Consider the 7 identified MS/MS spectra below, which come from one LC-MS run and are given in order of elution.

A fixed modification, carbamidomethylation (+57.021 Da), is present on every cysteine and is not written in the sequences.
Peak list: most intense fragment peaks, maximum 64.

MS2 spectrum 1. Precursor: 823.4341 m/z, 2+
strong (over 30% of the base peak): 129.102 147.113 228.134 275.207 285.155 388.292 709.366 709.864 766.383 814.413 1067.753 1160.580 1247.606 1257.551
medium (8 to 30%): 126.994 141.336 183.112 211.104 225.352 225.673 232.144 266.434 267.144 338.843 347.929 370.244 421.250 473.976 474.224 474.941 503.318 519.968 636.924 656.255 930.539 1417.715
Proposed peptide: LNGLSDDGQNKDIKK isolated at M+1 (0.99)
Modifications: none
Intensity explained: 67%
Protein match: TPX2 C-terminal domain-containing protein (AXG93_517s1340, A0A176VI50)
Order taken from the database: G8-K11
What each peak is: 147.113: y1, 275.207: y2, 388.292: y3, 503.318: y4, 930.539: y8, 1160.580: y10, 1247.606: y11, 1417.715: y13, 709.366: y13++, 766.383: y14++, 228.134: b2, 285.155: b3, 1257.551: b12, 129.102: y1-H2O, 211.104: b2-NH3, 267.144: b3-H2O, 814.413: parent-NH3++, 709.864: y13++ M+1

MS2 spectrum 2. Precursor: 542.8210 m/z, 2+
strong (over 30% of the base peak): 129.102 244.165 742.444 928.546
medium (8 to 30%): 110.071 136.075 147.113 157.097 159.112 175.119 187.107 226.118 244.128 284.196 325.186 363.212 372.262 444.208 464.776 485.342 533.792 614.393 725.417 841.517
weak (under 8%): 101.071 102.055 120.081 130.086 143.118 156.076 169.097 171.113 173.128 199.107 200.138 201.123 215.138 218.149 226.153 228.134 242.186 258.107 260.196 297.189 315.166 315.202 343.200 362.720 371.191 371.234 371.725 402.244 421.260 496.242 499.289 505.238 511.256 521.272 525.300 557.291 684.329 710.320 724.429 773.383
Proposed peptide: GVSVQEIKPK (0.99)
Modifications: none
Intensity explained: 77%
Protein match: indole-3-pyruvate monooxygenase (Mp_6g01420, A0AAF6BME2)
Order taken from the database: G1-V2
What each peak is: 147.113: y1, 244.165: y2, 372.262: y3, 485.342: y4, 614.393: y5, 742.444: y6, 371.725: y6++, 841.517: y7, 421.260: y7++, 928.546: y8, 464.776: y8++, 157.097: b2, 244.128: b3, 343.200: b4, 130.086: y1-NH3, 226.153: y2-H2O, 724.429: y6-H2O, 725.417: y6-NH3, 362.720: y6-H2O++, 363.212: y6-NH3++, 226.118: b3-H2O, 325.186: b4-H2O, 129.102: a2, 315.202: a4, 159.112: int VS-CO, 169.097: int VS-H2O, 187.107: int VS, 200.138: int VQ-CO, 228.134: int VQ, 242.186: int IK, 258.107: int QE, 315.166: int SVQ, 371.191: int QEI, 444.208: int SVQE, 499.289: int QEIK, 101.071: imm(Q), 102.055: imm(E)

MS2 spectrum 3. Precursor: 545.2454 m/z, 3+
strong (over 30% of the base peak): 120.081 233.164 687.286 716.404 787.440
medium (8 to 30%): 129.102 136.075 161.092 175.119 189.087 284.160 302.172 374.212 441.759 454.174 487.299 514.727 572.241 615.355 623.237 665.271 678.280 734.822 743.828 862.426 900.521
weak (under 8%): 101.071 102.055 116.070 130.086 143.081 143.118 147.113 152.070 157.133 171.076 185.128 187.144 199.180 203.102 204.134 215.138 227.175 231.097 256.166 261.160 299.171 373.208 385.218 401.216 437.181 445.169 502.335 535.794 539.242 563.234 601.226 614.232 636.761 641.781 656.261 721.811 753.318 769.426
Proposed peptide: FLTEDKQLECQGK plus a calcium ion in place of two protons (+37.947 Da), site not determined (0.90)
Protein match: Photosystem I reaction center subunit N, chloroplastic (AXG93_2779s1190, A0A176W4N1)
What each peak is: 147.113: y1, 204.134: y2, 514.727: y8++, 572.241: y9++, 636.761: y10++, 687.286: y11++, 743.828: y12++, 261.160: b2, 862.426: b7, 129.102: y1-H2O, 130.086: y1-NH3, 678.280: y11-H2O++, 734.822: y12-H2O++, 563.234: b9-NH3++, 233.164: a2, 539.242: parent-H2O+++, 187.144: int LT-CO, 203.102: int TE-CO, 215.138: int LT, 231.097: int TE, 101.071: imm(Q), 102.055: imm(E), 120.081: imm(F)

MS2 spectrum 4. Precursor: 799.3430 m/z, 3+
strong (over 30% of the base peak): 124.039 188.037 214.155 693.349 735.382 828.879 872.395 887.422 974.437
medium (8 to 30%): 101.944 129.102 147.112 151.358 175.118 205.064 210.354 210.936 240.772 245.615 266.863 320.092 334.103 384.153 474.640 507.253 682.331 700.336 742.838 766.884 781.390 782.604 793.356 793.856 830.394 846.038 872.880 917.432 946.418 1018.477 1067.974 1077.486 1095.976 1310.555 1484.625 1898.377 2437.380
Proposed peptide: GM(+15.99)DGAGFSATSSEYTSHSVSTSGR isolated at M+1 (0.99)
Modifications: oxidation on M2
Intensity explained: 42%
Order taken from the database: G1-M2, G4-A5, G6-F7, S11-Y14, S16-H17, S18-V19, S20-G23
What each peak is: 175.118: y1, 507.253: y5, 693.349: y7, 917.432: y9, 1018.477: y10, 742.838: y14++, 793.356: y15++, 828.879: y16++, 872.395: y17++, 974.437: y19++, 1095.976: y22++, 205.064: b2, 320.092: b3, 245.615: y5-NH3++, 384.153: b5-CH4SO, 793.856: y15++ M+1

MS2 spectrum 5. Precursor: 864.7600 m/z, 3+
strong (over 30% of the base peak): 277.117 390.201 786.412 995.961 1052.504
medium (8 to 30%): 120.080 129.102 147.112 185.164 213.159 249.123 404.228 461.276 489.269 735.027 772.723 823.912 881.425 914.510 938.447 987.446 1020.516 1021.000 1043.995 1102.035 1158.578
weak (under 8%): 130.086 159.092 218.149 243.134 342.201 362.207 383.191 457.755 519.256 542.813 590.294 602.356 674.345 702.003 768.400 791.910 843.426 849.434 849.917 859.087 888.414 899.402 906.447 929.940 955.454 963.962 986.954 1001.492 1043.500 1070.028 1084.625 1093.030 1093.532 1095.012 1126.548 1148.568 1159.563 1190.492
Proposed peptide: FEIVLDNN(+0.98)GKDM(+15.99)DAVKPVADWAK (0.98)
Modifications: deamidation on N8 and oxidation on M12
Intensity explained: 89%
Order taken from the database: F1-E2, G9-D13, A14-V15, P17-V18
What each peak is: 147.112: y1, 218.149: y2, 404.228: y3, 519.256: y4, 590.294: y5, 786.412: y7, 914.510: y8, 457.755: y8++, 542.813: y10++, 823.912: y15++, 881.425: y16++, 938.447: y17++, 995.961: y18++, 1052.504: y19++, 1102.035: y20++, 735.027: y20+++, 1158.578: y21++, 772.723: y21+++, 277.117: b2, 390.201: b3, 489.269: b4, 602.356: b5, 129.102: y1-H2O, 130.086: y1-NH3, 768.400: y7-H2O, 791.910: y15-CH4SO++, 906.447: y17-CH4SO++, 929.940: y17-NH3++, 963.962: y18-CH4SO++, 986.954: y18-H2O++, 987.446: y18-NH3++, 1043.500: y19-H2O++, 1043.995: y19-NH3++, 1093.030: y20-H2O++, 1093.532: y20-NH3++, 249.123: a2, 362.207: a3, 461.276: a4, 843.426: parent-CH4SO+++, 859.087: parent-NH3+++, 185.164: int IV-CO, 213.159: int IV, 243.134: int EI, 342.201: int EIV, 383.191: int PVAD, 120.080: imm(F), 159.092: imm(W)

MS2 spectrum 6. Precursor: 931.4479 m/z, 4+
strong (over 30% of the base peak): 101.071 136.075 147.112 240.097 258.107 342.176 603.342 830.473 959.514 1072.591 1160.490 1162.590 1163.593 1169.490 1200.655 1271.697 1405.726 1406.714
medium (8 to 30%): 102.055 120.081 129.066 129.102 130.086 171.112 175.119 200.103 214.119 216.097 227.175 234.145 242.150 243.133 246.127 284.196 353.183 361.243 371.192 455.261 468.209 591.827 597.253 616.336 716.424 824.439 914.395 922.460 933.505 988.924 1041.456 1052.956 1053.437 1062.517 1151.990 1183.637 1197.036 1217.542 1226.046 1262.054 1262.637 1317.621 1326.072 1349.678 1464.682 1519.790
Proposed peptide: EQLDEYEDERKDEDSLQSQIAQLENLNQTLK isolated at M+1 (0.90)
Modifications: none
Intensity explained: 64%
Order taken from the database: E1-Q2, D4-Q19, N27-Q28, T29-L30
What each peak is: 147.112: y1, 361.243: y3, 603.342: y5, 716.424: y6, 830.473: y7, 959.514: y8, 1072.591: y9, 1200.655: y10, 1271.697: y11, 258.107: b2, 371.192: b3, 1169.490: b19++, 1226.046: b20++, 129.102: y1-H2O, 130.086: y1-NH3, 1183.637: y10-NH3, 591.827: y10-H2O++, 240.097: b2-H2O, 353.183: b3-H2O, 468.209: b4-H2O, 597.253: b5-H2O, 988.924: b16-H2O++, 1052.956: b17-H2O++, 1053.437: b17-NH3++, 1160.490: b19-H2O++, 1217.542: b20-NH3++, 102.055: a1, 200.103: int AQ, 216.097: int QS, 242.150: int QL, 243.133: int LE, 342.176: int NLN, 101.071: imm(Q), 136.075: imm(Y)

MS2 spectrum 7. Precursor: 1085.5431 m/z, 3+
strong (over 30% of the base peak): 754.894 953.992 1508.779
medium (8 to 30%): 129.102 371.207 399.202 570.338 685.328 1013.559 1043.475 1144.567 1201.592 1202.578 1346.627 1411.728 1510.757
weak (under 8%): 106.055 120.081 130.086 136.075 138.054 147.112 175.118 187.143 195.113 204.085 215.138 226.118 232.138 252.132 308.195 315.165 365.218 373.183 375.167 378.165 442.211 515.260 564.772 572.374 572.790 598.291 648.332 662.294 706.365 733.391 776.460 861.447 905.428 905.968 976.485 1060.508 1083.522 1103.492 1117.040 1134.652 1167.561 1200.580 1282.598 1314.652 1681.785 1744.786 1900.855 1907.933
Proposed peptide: DKPMGGVPFQAAM(+15.99)PPGFPPLGPADQYPQLGR isolated at M+2 (0.90)
Modifications: oxidation on M13
Intensity explained: 67%
Order taken from the database: D1-V7, P8-A11, A12-M13, P14-F17, P19-L20, P22-A23, P27-L29
What each peak is: 175.118: y1, 232.138: y2, 570.338: y5, 733.391: y6, 861.447: y7, 976.485: y8, 1144.567: y10, 572.790: y10++, 1201.592: y11, 1411.728: y13, 706.365: y13++, 1508.779: y14, 754.894: y14++, 953.992: y18++, 685.328: b7, 564.772: b11++, 1346.627: b13, 1744.786: b17, 515.260: y9-H2O++, 226.118: b2-H2O, 195.113: int PP, 252.132: int PPG, 308.195: int PPL, 365.218: int PPLG, 373.183: int PFQ, 399.202: int PPGF, 442.211: int PMGGV, 662.294: int PFQAAM(+15.99), 120.081: imm(F), 136.075: imm(Y)

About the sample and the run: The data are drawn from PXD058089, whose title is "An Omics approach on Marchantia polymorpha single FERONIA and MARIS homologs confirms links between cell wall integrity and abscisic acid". Species of origin: Marchantia polymorpha. Sample conditions: run type: fraction series; material: thallus with rhizoids; pooled conditions: Tak-1, Tak-2, Mpfer-1, Mpmri-1; extract: strong cation exchange fractionation; fraction: SCX fraction 7. Digested with trypsin. Instrument: Q Exactive Plus; fragmentation: HCD.